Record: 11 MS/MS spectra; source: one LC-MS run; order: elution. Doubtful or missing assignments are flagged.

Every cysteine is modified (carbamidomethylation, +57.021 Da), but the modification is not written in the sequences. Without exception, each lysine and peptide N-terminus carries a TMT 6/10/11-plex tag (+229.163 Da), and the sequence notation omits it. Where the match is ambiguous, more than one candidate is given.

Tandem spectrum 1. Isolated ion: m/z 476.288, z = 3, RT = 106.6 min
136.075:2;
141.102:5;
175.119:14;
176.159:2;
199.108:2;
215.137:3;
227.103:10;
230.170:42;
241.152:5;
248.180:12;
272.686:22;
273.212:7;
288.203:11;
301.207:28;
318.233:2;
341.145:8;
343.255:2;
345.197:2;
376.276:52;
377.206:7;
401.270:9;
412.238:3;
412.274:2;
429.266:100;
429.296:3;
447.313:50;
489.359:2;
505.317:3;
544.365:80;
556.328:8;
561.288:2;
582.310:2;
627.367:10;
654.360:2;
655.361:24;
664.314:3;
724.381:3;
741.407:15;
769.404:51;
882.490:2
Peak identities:
199.108	internal PE-CO
227.103	internal PE
230.170	tag ion
272.686	y3++
273.212	a1
301.207	b1
341.145	internal PEN
376.276	y1
401.270	a2
412.238	b2-NH3
429.266	b2
447.313	y2
544.365	y3
627.367	a4
655.361	b4
741.407	a5
769.404	b5
882.490	b6
Best candidate: AQPENIPAK picked at isotope +1 - 99%

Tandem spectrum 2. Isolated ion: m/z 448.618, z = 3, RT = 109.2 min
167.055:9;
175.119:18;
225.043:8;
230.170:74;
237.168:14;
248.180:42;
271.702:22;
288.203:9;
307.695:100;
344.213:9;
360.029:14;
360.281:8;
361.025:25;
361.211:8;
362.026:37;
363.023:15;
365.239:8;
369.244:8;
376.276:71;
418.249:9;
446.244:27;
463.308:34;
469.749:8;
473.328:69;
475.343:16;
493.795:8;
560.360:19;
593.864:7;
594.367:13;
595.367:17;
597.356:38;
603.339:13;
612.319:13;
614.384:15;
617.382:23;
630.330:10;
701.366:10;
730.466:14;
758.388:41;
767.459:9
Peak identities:
230.170	tag ion
307.695	b3++
376.276	y1
463.308	y2
560.360	y3
597.356	b3-NH3
614.384	b3
617.382	y4
730.466	y5
767.459	b5-NH3
Best candidate: RLN(deam)IGPSK - 75%

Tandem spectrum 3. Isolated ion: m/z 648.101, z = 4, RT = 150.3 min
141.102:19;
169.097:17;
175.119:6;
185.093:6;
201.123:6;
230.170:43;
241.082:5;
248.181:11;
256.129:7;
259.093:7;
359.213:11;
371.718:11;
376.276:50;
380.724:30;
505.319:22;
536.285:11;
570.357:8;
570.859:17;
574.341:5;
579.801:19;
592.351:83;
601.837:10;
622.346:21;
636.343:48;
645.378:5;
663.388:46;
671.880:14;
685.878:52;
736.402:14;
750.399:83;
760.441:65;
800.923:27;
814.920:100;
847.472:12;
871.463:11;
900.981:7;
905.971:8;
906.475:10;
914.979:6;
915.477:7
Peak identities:
141.102	internal PA-CO
169.097	internal PA
185.093	internal SP
201.123	internal SL
230.170	tag ion
241.082	internal EE-H2O
256.129	internal SPA
259.093	internal EE
359.213	b1
371.718	y5-H2O++
376.276	y1
380.724	y5++
505.319	y2
536.285	b7++
574.341	y3-H2O
579.801	b8++
592.351	y3
636.343	b9++
645.378	y4-H2O
663.388	y4
685.878	b10++
750.399	b11++
760.441	y5
814.920	b12++
847.472	y6
871.463	b13++
905.971	b14-H2O++
906.475	b14-H2O++ iso1
914.979	b14++
915.477	b14++ iso1
Best candidate: EINAREESLVEELSPASEK picked at isotope +1 - 99%

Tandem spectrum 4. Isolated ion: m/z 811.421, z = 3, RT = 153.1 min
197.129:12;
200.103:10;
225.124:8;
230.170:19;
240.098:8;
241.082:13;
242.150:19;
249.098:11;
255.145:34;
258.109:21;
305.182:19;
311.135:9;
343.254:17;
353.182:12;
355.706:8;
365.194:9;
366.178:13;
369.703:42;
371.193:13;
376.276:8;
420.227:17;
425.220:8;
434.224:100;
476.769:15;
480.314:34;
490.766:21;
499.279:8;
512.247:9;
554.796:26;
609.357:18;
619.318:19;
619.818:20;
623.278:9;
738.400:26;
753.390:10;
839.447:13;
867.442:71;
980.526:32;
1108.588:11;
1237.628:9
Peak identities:
230.170	tag ion
376.276	y1
Best candidate: FSLSCSETLM(ox)GELGN(deam)IAK - 40% / LHTFSM(ox)FGMPRLPPEDRR - 10% / FSLSCSETLM(ox)GELGNIAK picked at isotope +1 - 10%

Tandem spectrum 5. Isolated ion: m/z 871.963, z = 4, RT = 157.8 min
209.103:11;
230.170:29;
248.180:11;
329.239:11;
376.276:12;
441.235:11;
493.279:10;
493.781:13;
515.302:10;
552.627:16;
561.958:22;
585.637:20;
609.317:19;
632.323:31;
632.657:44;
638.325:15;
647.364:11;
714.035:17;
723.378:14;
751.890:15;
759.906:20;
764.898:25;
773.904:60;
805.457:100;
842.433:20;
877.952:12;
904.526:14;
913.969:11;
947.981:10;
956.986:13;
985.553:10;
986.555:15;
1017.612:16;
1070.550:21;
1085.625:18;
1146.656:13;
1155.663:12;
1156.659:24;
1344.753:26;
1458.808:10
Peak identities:
209.103	internal HA
230.170	tag ion
329.239	b1
441.235	internal PTEL
561.958	b13+++
585.637	b14+++
609.317	b15+++
638.325	b16+++
714.035	b18+++
723.378	b11++
764.898	b12-H2O++
773.904	b12++
805.457	y7
842.433	b13++
877.952	b14++
904.526	y8
947.981	b16-H2O++
956.986	b16++
1017.612	y9
1070.550	b18++
1146.656	y10
1344.753	y12
1458.808	y13
Best candidate: VTNNMQRPGFATHAASINPTELVPYGLSLR picked at isotope +1 - 90%

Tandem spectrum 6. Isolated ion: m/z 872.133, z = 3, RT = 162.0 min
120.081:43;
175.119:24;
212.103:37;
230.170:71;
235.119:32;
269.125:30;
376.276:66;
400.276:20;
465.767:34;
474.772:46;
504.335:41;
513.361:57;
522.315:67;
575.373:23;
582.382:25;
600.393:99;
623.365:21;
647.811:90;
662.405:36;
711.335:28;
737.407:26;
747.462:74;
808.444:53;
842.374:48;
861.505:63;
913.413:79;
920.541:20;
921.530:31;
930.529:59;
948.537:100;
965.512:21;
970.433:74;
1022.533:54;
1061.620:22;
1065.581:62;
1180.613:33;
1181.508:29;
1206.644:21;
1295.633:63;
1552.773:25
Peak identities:
120.081	Imm-F
175.119	y1
230.170	tag ion
235.119	internal PH
400.276	b2
513.361	b3
522.315	y4
582.382	b4-H2O
600.393	b4
623.365	y5
737.407	y6
747.462	b5
808.444	y7
861.505	b6
920.541	a7
921.530	y8
930.529	b7-H2O
948.537	b7
1061.620	b8
1065.581	y10
1180.613	y11
1295.633	y12
1552.773	y15
Best candidate: LGLSFNSISAVDN(deam)GSLANTPHLR picked at isotope +1 - 90%

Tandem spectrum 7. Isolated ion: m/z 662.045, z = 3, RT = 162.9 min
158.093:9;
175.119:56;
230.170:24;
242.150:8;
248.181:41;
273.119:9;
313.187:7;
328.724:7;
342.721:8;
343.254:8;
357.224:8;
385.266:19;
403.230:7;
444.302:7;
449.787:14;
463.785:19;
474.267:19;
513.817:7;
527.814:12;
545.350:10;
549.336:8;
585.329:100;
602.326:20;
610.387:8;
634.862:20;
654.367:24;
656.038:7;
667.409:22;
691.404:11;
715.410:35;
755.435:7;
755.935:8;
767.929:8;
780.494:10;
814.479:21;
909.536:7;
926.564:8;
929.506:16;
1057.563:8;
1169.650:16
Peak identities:
158.093	y1-NH3
175.119	y1
230.170	tag ion
242.150	internal LQ
273.119	y2-NH3
313.187	internal LQA
342.721	b4++
403.230	y3
463.785	b6++
474.267	y4
527.814	b7++
585.329	b8++
602.326	y5
610.387	b3-NH3
634.862	b9++
656.038	p-NH3+++
667.409	b4-NH3
691.404	b10++
715.410	y6
755.435	b11++
755.935	b11++ iso1
780.494	b5-NH3
814.479	y7
909.536	b6-NH3
926.564	b6
929.506	y8
1057.563	y9
1169.650	b8
Best candidate: RLQGLEQDVLQAIDR picked at isotope +1 - 99%

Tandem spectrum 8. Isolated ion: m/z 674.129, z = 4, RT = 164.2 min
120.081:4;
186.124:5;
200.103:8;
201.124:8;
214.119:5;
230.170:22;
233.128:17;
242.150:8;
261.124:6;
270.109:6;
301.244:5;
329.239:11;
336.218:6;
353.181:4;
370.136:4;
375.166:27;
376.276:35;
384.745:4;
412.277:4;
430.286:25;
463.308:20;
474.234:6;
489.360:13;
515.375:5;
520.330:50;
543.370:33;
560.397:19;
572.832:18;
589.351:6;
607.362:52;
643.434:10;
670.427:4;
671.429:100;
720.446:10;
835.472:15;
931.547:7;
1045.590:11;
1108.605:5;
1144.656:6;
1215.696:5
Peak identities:
186.124	internal NV-CO
200.103	internal AQ
201.124	internal LS
214.119	internal NV
230.170	tag ion
233.128	internal PY-CO
242.150	internal LQ
261.124	internal PY
301.244	a1
329.239	b1
375.166	internal PYN
376.276	y1
412.277	b2-H2O
430.286	b2
463.308	y2
474.234	internal PYNV
515.375	a3
520.330	y3
543.370	b3
589.351	y4-H2O
607.362	y4
643.434	a4
671.429	b4
720.446	y5
835.472	y6
931.547	b6
1045.590	b7
1108.605	y9
1144.656	b8
1215.696	b9
Best candidate: VTLQPYNVAQLQSSVDLSGSK picked at isotope +1 - 99%

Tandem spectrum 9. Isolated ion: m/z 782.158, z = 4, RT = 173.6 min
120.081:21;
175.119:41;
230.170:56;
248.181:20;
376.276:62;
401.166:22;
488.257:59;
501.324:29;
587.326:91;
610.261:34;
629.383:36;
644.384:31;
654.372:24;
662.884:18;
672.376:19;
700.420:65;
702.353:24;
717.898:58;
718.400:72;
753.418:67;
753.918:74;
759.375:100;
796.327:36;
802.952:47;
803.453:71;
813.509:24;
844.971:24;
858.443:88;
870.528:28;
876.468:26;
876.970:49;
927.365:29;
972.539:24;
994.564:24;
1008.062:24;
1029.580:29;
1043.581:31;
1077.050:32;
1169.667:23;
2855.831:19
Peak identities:
175.119	y1
230.170	tag ion
401.166	internal IGDD
488.257	y5
501.324	b3
587.326	y6
629.383	b4
700.420	b5
702.353	y7
717.898	b12++
718.400	b12++ iso1
753.418	b13++
753.918	b13++ iso1
759.375	y8
802.952	b14++
803.453	b14++ iso1
813.509	b6
858.443	y9
870.528	b7
876.468	b15++
876.970	b15++ iso1
1169.667	b10
Best candidate: SALQAIGVEAHQAVM(ox)IGDDIVGDVGGAQR picked at isotope +3 - 98%

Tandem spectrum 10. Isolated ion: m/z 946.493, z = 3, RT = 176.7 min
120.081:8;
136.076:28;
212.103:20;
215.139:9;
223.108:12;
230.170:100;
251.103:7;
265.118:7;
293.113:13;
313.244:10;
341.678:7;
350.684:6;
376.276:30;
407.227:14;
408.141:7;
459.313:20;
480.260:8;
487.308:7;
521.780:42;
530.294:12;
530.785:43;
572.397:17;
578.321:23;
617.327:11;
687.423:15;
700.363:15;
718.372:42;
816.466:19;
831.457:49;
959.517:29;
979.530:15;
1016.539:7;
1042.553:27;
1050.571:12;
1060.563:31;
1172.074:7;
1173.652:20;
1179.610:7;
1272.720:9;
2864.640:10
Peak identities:
136.076	Imm-Y
230.170	tag ion
376.276	y1
408.141	internal YED
459.313	y2-CH4SO
530.294	b2
572.397	y3-CH4SO
617.327	b3
687.423	y4-CH4SO
700.363	b4-H2O
718.372	b4
816.466	y5-CH4SO
831.457	b5
959.517	b6
979.530	y6-CH4SO
1042.553	b7-H2O
1050.571	y7-CH4SO
1060.563	b7
1173.652	b8
1179.610	y8-CH4SO
1272.720	b9
Best candidate: WNSTLQTLVASYEAYEDLM(ox)K picked at isotope +1 - 90%

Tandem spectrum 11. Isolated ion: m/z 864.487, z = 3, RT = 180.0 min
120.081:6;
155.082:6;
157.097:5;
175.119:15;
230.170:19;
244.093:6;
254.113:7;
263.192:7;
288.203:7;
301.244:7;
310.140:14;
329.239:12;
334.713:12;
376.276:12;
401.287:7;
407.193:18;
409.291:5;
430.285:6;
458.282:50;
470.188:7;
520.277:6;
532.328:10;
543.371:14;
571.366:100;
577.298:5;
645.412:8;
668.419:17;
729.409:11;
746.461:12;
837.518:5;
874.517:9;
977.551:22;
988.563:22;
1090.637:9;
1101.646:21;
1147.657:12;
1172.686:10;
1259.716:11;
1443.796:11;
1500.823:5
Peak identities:
155.082	internal GP
175.119	y1
230.170	tag ion
288.203	y2
301.244	a1
310.140	internal PPD
329.239	b1
401.287	y3
407.193	internal PPPD
430.285	a2
458.282	b2
520.277	internal PPPDL
532.328	y4
543.371	a3
571.366	b3
577.298	internal PPPDLG
645.412	y5
668.419	b4
746.461	y6
874.517	y7
977.551	b7
988.563	y8
1090.637	b8
1101.646	y9
1147.657	b9
1172.686	y10
1259.716	y11
1443.796	y13
1500.823	y14
Best candidate: VELPPPDLGPSSALNQTLMLLR picked at isotope +1 - 99%

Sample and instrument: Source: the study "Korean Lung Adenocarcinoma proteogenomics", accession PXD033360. The sample was taken from Homo sapiens. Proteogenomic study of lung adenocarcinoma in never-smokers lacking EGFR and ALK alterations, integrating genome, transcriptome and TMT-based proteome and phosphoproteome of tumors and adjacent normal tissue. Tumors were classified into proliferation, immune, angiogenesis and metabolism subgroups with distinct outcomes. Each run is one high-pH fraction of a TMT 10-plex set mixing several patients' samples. Sample details: material: lung tissue; clinical group: never-smoker lung adenocarcinoma without EGFR or ALK alteration; extract: tryptic peptides, high-pH reversed-phase fraction, global proteome; fraction: 13. The digest was prepared with trypsin. Fragmentation was carried out by HCD, with Q Exactive as the instrument.